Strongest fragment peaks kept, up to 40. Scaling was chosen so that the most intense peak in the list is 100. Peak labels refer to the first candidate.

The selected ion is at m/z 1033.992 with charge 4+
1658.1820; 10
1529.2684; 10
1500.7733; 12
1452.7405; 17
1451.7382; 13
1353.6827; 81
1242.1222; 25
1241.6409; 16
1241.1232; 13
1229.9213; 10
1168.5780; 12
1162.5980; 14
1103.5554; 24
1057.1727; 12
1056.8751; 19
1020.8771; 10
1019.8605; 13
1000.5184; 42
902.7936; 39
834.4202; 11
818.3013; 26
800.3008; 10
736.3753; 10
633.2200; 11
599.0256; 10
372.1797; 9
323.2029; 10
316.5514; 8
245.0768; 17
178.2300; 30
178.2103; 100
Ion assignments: 834.42 y14^2+; 1103.56 y18^2+; 1241.12 y20^2+ +FQ; 1353.68 y22^2+ +PQ; 902.79 y22^3+; 1451.74 y24^2+ +PV; 1000.52 y25^3+ +P; 633.22 b5; 818.30 b7 +QG; 1168.58 y10-18; 800.30 b7-18; 245.08 internal-DE
Peptide: (ac)-MDEQSQGMQGPPVPQFQPQK(gg)ALRPDMGYNTLANFR
How sure: 0.60
Measured neutral mass: 4131.939 Da

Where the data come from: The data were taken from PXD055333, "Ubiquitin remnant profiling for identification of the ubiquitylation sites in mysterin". The sample was taken from Homo sapiens. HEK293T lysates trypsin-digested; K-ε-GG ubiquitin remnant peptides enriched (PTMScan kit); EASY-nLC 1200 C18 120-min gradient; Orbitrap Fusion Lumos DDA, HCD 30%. Experimental condition: strain: HEK293T; material: cells; genotype: mysterin RZ finger mutant (H4509A) overexpression; extract: K-ε-GG ubiquitin remnant peptide enrichment. The digesting enzyme was trypsin. The instrument in this experiment was Orbitrap Fusion Lumos; ions were fragmented by HCD.